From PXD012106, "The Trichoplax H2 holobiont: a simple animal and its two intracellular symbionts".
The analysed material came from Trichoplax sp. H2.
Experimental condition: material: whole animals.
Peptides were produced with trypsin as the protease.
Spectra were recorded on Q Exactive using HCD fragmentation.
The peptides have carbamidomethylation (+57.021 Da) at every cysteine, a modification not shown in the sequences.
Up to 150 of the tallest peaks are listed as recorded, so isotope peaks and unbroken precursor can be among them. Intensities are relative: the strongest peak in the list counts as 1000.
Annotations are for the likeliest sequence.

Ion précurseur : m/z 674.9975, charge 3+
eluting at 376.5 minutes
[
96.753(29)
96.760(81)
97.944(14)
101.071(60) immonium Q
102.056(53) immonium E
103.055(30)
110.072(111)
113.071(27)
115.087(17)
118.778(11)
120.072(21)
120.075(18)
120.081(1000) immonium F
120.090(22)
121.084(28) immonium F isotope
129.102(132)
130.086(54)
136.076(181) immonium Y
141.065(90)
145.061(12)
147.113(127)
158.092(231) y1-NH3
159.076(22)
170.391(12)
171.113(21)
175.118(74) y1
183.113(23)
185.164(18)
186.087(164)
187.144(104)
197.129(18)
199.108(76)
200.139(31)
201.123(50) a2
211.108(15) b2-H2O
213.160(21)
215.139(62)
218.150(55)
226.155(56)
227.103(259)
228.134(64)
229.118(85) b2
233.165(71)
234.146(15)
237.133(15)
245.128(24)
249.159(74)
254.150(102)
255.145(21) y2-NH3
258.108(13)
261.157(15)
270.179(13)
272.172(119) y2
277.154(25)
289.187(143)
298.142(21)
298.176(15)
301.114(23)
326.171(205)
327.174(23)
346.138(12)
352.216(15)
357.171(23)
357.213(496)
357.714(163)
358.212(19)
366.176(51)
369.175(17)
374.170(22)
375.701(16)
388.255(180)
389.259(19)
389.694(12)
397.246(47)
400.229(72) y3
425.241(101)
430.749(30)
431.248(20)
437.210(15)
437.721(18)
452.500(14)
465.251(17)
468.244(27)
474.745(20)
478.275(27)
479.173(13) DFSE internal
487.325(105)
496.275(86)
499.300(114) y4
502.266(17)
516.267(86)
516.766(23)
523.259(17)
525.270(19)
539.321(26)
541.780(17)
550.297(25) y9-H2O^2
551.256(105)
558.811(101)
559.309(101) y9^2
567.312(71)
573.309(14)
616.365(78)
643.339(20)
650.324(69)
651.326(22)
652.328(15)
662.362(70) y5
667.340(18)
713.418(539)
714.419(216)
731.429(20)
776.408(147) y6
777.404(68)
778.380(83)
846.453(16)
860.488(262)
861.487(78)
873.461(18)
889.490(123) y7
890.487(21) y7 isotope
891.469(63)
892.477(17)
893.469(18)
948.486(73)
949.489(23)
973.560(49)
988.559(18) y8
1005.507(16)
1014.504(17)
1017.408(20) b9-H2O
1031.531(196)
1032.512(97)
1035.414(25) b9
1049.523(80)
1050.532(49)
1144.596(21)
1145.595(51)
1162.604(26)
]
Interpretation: IDFSEDAQEVLNYVQPR (0.99)
Modified residues: none | Formula: C89H135N23O31 | Theoretical neutral mass: 2021.9694 Da | Precursor error: +0.6 ppm | Intensity explained: 28% | Cleavages seen: 10 of 16 | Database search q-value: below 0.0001 | Source protein: STI1 domain-containing protein (TRIADDRAFT_37729, B3RY90)
Another precursor seems to contribute: NADLHVQLGTLFPEVVAAK, 3+, precursor 674.71. Ions: 147.113: y1, 186.087: b2, 218.150: y2, 289.187: y3, 301.114: b3, 388.255: y4, 487.325: y5, 551.256: b5, 616.365: y6, 650.324: b6, 713.418: y7, 778.380: b7, 860.488: y8, 891.469: b8, 948.486: b9